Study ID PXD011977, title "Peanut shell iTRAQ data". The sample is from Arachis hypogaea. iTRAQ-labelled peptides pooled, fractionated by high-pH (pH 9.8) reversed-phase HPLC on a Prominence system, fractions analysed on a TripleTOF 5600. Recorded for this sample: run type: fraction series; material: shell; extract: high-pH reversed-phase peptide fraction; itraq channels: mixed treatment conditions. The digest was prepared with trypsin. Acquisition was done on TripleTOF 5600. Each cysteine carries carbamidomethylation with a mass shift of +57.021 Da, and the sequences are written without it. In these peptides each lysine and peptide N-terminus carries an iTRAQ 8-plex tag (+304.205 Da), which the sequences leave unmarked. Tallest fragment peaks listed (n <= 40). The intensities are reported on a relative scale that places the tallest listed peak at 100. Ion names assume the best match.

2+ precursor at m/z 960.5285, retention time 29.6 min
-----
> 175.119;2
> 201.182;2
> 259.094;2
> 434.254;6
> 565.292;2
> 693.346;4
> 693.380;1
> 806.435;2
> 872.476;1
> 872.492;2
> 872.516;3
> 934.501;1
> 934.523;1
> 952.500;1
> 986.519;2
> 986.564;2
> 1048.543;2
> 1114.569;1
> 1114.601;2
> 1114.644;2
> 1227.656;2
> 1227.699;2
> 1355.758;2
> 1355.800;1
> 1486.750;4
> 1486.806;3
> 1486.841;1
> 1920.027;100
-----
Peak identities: {"175.119": "y1", "872.492": "y8", "986.564": "y9", "1114.601": "y10", "1227.699": "y11", "1355.758": "y12", "1486.806": "y13", "434.254": "b1", "565.292": "b2", "693.346": "b3", "806.435": "b4", "934.501": "b5", "1048.543": "b6", "1920.027": "parent"}
Match: EMQIQNPTAIMIAR
Chance of being right: 99%
PTMs: only the fixed ones; Molecular formula: C75[13C]7H142N23[15N]O24S2; Theoretical neutral mass: 1919.0275 Da; Precursor mass error: +7.8 ppm; Explained intensity: 84%; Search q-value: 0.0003; Source protein: T-complex protein 1 subunit zeta (Ahy_A04g017088, A0A445D9Y2); Organism: Arachis hypogaea; Measured neutral mass: 1919.042 Da